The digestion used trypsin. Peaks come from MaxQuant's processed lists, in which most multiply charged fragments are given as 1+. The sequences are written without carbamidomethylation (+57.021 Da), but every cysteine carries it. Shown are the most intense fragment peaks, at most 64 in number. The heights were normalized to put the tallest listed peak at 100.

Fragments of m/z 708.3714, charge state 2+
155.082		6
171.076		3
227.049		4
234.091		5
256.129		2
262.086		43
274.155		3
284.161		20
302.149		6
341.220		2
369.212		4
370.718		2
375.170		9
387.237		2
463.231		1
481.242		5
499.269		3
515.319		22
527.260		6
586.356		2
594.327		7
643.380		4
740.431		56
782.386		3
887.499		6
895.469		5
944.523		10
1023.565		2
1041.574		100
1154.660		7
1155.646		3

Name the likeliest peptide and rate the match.
  TCLPGFPGAPSAIK (firm)

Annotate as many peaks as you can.
y5 at 515.319; y6 at 586.356; y7 at 643.380; y8 at 740.431; y8 2+ at 370.718; y9 at 887.499; y10 at 944.523; y11 at 1041.574; y12 at 1154.660; b2 at 262.086; b3 at 375.170; y11-H2O at 1023.565; a2 at 234.091; int. PG at 155.082; int. APS at 256.129; int. PGF at 302.149; int. PSAI at 369.212; int. PGAPSA at 481.242; int. PGFPGA at 527.260

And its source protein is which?
Host cell factor-like isoform X1 (LOC118262314, A0A9R0DTF2, Spodoptera frugiperda), residues 448 to 461; the same sequence is also encoded elsewhere (other genes: 2).

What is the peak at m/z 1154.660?
The signal at m/z 1154.660 corresponds to y12, namely the last 12 residues (LPGFPGAPSAIK), charge 1+.

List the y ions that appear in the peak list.
y5, y6, y7, y8, y9, y10, y11 and y12.

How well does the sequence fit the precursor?
Using the theoretical m/z of 708.3712, one obtains an error of +0.3 ppm.